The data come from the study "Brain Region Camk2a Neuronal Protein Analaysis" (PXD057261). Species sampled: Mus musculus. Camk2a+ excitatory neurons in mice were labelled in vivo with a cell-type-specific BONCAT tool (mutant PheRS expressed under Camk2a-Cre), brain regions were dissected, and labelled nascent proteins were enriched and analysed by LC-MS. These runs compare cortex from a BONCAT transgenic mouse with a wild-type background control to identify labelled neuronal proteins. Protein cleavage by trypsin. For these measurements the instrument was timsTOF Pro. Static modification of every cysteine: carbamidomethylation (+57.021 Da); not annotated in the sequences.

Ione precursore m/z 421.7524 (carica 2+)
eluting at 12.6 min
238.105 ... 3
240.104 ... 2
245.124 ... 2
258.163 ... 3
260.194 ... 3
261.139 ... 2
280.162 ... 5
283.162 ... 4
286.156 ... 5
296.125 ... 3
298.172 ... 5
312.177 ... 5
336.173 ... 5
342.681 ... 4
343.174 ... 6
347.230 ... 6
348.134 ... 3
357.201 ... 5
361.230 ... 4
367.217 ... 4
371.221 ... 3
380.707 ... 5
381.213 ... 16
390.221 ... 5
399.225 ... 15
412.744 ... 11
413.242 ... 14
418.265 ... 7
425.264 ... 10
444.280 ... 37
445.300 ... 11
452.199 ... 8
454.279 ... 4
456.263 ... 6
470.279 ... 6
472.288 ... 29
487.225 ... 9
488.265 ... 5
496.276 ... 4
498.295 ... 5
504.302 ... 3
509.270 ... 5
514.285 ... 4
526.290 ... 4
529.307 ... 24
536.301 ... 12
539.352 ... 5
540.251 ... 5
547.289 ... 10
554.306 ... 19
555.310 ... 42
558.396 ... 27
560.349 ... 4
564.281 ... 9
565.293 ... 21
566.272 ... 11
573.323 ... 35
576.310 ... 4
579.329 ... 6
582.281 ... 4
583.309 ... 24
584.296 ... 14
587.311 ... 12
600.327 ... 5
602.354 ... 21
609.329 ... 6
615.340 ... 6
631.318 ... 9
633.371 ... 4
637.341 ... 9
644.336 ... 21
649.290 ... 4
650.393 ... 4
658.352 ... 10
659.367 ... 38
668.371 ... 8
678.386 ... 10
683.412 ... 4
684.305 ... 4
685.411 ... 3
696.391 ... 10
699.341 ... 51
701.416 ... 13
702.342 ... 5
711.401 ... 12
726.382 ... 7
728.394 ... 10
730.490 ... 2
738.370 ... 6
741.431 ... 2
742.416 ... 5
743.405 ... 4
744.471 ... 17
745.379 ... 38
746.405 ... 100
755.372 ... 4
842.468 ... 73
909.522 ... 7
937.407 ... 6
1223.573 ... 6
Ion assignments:
  555.310 y5-18
  444.280 y4
  573.323 y5
  583.309 b5
  565.293 b5-18
  381.213 b3-18
  399.225 b3
  413.242 precursor-17^2
  701.416 y6
  412.744 precursor-18^2
  566.272 b5-17
  696.391 b6
  678.386 b6-18
  347.230 y3
  496.276 b4
  683.412 y6-18
  260.194 y2
Best candidate: [Formyl]-LKEPSIK
Reliability: moderate
Close rivals: [Formyl]-LKEPSLK, very weak
Precursor neutral mass: 841.490 Da